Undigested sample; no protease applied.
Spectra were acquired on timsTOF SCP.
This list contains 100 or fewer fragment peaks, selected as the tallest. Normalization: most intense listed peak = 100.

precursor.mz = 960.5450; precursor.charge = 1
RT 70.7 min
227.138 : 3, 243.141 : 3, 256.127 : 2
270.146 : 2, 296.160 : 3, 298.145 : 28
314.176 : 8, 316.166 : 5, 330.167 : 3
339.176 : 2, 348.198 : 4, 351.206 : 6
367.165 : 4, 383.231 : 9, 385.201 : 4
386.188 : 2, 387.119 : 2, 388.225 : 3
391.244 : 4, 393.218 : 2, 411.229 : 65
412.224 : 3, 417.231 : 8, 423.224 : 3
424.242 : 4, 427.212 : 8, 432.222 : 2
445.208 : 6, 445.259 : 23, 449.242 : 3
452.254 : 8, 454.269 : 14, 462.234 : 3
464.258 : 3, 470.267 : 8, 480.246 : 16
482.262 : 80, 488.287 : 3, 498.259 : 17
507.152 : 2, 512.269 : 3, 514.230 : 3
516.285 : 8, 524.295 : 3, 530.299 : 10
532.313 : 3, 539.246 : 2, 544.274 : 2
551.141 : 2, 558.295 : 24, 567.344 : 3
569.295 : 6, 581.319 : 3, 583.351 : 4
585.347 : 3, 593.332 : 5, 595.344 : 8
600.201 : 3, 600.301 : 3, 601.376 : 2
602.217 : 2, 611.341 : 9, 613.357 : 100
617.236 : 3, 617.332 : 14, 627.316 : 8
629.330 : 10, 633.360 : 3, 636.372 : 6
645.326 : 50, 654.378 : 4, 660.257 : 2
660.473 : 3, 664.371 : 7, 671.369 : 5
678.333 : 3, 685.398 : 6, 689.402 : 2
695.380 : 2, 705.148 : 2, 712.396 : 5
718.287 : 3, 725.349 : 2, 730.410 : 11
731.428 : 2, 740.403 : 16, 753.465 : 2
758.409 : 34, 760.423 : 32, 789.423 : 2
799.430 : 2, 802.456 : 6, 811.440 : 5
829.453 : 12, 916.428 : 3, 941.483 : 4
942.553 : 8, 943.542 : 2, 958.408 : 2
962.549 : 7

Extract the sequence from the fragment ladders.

Precursor m/z 960.5450, charge 1+, neutral mass 959.538 Da.

Stepping through the b ions from the N-terminus, beginning from a proton (1.007):
b? 348.198: +347.191 = a gap, left open
b? 445.259: +97.061 = P
b? 516.285: +71.026 = A
b? 645.326: +129.041 = E
b? 758.409: +113.083 = L/I
b? 829.453: +71.044 = A
Gap between the last b ion and the whole peptide (MH+, less water): 113.08 = L/I

From these steps alone: (347.191 Da)PAELAL. L is written for L/I.

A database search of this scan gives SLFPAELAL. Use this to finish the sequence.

347.191: SLF, 347.185 by calculation
Its calculated mass is 959.533 Da, and the precursor gives 959.538.

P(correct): 0.99
Fragment assignments: 296.160 internal-AEL-18, 298.145 internal-PAE, 314.176 internal-AEL, 316.166 internal-FPA, 348.198 b3, 411.229 internal-PAEL, 445.208 internal-FPAE, 445.259 b4, 482.262 internal-PAELA, 488.287 a5, 516.285 b5, 595.344 y6-18, 613.357 y6, 617.332 a6, 627.316 b6-18, 645.326 b6, 730.410 a7, 740.403 b7-18, 758.409 b7, 760.423 y7, 811.440 b8-18, 829.453 b8, 942.553 p-18, 943.542 p-17